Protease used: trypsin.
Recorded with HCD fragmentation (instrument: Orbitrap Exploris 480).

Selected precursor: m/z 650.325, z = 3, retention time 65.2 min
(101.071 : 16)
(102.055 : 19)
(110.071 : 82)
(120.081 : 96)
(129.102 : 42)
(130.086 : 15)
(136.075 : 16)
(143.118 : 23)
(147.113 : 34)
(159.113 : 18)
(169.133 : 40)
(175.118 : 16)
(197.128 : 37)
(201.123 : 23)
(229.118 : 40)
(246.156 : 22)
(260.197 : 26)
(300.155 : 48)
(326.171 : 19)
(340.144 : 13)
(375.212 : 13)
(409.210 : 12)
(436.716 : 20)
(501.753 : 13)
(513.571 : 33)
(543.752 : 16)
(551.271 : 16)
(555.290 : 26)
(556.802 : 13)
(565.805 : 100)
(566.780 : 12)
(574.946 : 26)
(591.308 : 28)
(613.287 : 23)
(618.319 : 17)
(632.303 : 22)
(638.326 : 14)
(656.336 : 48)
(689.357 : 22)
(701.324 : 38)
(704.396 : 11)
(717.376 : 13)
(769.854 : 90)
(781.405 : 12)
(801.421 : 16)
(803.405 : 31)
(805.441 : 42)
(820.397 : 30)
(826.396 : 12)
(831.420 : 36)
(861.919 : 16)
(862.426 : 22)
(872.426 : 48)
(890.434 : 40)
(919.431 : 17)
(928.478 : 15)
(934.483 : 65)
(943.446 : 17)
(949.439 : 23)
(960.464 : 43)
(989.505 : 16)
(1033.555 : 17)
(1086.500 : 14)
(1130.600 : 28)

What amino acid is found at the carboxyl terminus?
Lysine, written K.

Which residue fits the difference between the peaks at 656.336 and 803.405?
Subtraction gives 147.069, which matches the residue mass of phenylalanine (F) (147.068).

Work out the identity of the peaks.
147.113 y1 | 260.197 y2 | 717.376 y6 | 831.420 y7 | 960.464 y8 | 555.290 b5 | 656.336 b6 | 803.405 b7 | 890.434 b8 | 989.505 b9 | 129.102 y1-18 | 130.086 y1-17 | 638.326 b6-18 | 872.426 b8-18 | 436.716 b8-18(2+) | 102.055 imm. E | 120.081 imm. F

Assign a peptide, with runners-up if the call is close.
RPSVDTFSVENNDLDIK (confidence 0.99)
Likely interfering peptide: AVPVETIVETSR, 2+, precursor 650.86. Ions: 175.118 y1 | 591.308 y5 | 704.396 y6 | 805.441 y7 | 934.483 y8 | 1033.555 y9 | 1130.600 y10